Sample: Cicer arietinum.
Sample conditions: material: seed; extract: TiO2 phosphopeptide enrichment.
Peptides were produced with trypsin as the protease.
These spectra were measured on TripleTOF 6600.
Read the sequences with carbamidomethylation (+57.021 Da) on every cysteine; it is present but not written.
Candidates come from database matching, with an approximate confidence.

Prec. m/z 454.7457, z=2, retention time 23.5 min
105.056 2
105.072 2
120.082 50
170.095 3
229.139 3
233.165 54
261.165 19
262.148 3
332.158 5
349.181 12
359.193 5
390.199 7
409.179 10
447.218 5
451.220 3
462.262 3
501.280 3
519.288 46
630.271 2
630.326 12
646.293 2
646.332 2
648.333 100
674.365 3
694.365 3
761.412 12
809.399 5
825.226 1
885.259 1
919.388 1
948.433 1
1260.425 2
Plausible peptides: {"FLEGISSR": "99%"}
PTMs: none; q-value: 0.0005; Protein match: Trithorax group protein osa (LOC101505364, A0A1S2YLI6); Location: 99-106; Protein's organism: Cicer arietinum; Order taken from the database: S7-R8
Peak labels: {"y2": 262.15, "y3": 349.18, "y4": 462.26, "y5": 519.29, "y6": 648.33, "y7": 761.41, "b2": 261.17, "b3": 390.20, "b4": 447.22, "y3-NH3": 332.16, "y5-H2O": 501.28, "y6-H2O": 630.33, "a2": 233.17, "immonium F": 120.08}